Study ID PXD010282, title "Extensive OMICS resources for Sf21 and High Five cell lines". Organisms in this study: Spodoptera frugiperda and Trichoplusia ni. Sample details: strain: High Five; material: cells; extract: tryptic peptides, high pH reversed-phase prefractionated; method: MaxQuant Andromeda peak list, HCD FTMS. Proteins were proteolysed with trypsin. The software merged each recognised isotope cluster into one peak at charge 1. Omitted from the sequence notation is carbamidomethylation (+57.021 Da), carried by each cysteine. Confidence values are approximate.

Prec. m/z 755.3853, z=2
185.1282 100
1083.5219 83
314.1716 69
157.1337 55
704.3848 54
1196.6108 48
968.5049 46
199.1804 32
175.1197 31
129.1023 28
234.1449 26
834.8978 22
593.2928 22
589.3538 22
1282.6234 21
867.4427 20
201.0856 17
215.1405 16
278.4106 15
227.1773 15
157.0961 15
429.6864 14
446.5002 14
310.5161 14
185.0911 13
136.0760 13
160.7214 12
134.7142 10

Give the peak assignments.
y2 234.1449
y5 589.3538
y6 704.3848
y7 867.4427
y8 968.5049
y9 1083.5219
y10 1196.6108
b2 185.1282
b3 314.1716
y1-H2O 129.1023
a2 157.1337
internal LL-CO 199.1804
internal AE 201.0856
internal LL 227.1773
immonium Y 136.0760

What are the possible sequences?
IAELDTYN[+0.9840]ELLSK, probability 98%

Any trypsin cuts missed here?
Missed sites: 0.